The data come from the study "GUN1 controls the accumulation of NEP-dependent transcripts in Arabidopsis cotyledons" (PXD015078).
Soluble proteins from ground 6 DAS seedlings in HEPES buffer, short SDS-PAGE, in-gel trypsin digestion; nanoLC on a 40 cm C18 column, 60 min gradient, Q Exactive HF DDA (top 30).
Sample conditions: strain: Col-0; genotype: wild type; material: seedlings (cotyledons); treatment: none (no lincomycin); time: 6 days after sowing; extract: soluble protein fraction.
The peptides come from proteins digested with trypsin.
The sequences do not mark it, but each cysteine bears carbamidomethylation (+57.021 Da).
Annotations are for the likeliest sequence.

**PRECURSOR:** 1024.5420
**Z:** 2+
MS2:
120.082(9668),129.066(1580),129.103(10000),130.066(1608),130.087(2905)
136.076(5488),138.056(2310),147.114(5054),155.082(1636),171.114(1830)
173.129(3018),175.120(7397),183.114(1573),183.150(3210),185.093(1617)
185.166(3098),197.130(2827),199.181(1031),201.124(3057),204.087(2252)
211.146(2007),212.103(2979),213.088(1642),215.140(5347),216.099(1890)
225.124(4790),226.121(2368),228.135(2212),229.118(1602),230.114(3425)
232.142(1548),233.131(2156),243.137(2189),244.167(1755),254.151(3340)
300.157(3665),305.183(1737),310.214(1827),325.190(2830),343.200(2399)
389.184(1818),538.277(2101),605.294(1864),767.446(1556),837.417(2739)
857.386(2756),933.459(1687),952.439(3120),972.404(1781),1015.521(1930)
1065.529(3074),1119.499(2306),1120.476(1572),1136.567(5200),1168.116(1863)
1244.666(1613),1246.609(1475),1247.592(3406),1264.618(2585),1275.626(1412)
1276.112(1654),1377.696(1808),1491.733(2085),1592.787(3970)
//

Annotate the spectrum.
y1 +K	147.11
y3 +GT	305.18
y8	837.42
y9 +D	952.44
y10 +L	1065.53
y11 +A	1136.57
y12 +Q	1264.62
y13 +L	1377.70
y14 +N	1491.73
y15 +T	1592.79
b2 +QT	230.11
b3 +L	343.20
y1-18	129.10
y1-17	130.09
y12-18	1246.61
y12-17	1247.59
b2-18	212.10
b2-17	213.09
b3-18	325.19
parent-18^2	1015.52
int ALD	300.16

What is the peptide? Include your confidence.
QTLITNLQALDCATSLGTK
How sure: almost certain

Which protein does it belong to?
Uncharacterized GPI-anchored protein At1g61900 (At1g61900, Q8GUI4), residues 300 to 318 (other genes whose proteins hold it: 3).

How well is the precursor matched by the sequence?
The theoretical m/z is 1024.5383, which gives an error of +3.7 ppm.